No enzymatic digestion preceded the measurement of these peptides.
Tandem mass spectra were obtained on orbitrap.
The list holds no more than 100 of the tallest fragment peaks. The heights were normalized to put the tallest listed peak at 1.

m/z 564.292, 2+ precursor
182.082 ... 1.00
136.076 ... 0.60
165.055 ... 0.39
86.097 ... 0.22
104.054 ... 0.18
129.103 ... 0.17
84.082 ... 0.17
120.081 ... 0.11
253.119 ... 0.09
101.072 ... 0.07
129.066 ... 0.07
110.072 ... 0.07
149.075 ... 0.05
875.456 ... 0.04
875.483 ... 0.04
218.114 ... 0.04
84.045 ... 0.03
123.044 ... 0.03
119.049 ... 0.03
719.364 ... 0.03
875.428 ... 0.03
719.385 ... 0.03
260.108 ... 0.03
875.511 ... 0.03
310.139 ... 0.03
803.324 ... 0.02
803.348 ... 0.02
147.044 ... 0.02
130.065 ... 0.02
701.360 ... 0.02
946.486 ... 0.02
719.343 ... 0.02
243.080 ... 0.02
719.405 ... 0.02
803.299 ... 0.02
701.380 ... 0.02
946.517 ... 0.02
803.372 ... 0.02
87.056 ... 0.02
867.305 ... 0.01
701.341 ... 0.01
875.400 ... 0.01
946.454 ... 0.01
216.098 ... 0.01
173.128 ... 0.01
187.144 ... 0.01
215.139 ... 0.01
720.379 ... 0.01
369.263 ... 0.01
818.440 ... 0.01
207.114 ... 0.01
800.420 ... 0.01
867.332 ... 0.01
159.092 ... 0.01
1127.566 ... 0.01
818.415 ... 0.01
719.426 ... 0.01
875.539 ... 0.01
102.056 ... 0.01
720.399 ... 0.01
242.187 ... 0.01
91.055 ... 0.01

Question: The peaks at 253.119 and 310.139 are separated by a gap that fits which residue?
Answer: The gap amounts to 57.020; the matching residue is glycine (G) at residue mass 57.021.

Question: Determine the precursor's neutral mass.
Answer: Multiplying (m/z − 1.00728) by 2 gives a neutral mass of 1126.569 Da.

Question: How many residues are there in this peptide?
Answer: Length: 10 residues.

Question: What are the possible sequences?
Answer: KLFDNTVGAY (high, 99%)

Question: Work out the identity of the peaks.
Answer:
y_1	182.082
y_2	253.119
y_3	310.139
b_2	242.187
b_6	719.364
b_7	818.440
b_8	875.456
b_9	946.486
b_6-H2O	701.360
b_7-H2O	800.420
parent	1127.566
GA-CO internal	101.072
GA internal	129.066
NT internal	216.098
Imm-K-NH3	84.082
Imm-L/I	86.097
Imm-N	87.056
Imm-F	120.081
Imm-Y	136.076